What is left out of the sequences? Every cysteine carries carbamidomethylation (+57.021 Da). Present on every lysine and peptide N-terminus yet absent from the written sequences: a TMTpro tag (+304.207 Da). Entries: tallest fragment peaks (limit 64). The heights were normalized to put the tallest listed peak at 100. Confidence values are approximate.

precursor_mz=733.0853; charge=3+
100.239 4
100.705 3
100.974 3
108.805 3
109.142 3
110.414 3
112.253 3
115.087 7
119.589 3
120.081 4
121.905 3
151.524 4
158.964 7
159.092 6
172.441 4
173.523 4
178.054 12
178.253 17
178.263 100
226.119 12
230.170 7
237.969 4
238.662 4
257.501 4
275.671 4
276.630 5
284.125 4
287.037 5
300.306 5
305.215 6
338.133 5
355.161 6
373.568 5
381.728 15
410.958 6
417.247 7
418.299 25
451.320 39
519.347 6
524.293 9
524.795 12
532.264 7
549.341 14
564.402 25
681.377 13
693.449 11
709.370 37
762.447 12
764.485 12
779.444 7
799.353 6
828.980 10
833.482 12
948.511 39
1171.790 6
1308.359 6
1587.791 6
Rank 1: LTGWADVSDALAELK - 99%
Molecular formula: C87[13C]14H163N19[15N]4O30
Monoisotopic mass: 2196.2287 Da
Precursor error: +2.4 ppm
Explained intensity: 32%
Protein's organism: Mus musculus
Peak identities:
100.239 4 unassigned
100.705 3 unassigned
100.974 3 unassigned
108.805 3 unassigned
109.142 3 unassigned
110.414 3 unassigned
112.253 3 unassigned
115.087 7 unassigned
119.589 3 unassigned
120.081 4 unassigned
121.905 3 unassigned
151.524 4 unassigned
158.964 7 unassigned
159.092 6 imm(W)
172.441 4 unassigned
173.523 4 unassigned
178.054 12 unassigned
178.253 17 unassigned
178.263 100 unassigned
226.119 12 unassigned
230.170 7 unassigned
237.969 4 unassigned
238.662 4 unassigned
257.501 4 unassigned
275.671 4 unassigned
276.630 5 unassigned
284.125 4 unassigned
287.037 5 unassigned
300.306 5 unassigned
305.215 6 cleaved tag
338.133 5 unassigned
355.161 6 unassigned
373.568 5 unassigned
381.728 15 unassigned
410.958 6 unassigned
417.247 7 unassigned
418.299 25 b1
451.320 39 y1
519.347 6 b2
524.293 9 unassigned
524.795 12 unassigned
532.264 7 unassigned
549.341 14 unassigned
564.402 25 y2
681.377 13 unassigned
693.449 11 y3
709.370 37 unassigned
762.447 12 b4
764.485 12 y4
779.444 7 unassigned
799.353 6 unassigned
828.980 10 unassigned
833.482 12 b5
948.511 39 b6
1171.790 6 unassigned
1308.359 6 unassigned
1587.791 6 unassigned

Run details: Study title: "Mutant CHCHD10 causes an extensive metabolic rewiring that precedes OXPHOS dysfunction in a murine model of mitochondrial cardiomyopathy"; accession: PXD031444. Sample source (organism): Mus musculus. The sample: material: heart. The peptides result from digestion with trypsin. Spectra were recorded on Orbitrap Fusion Lumos using HCD fragmentation.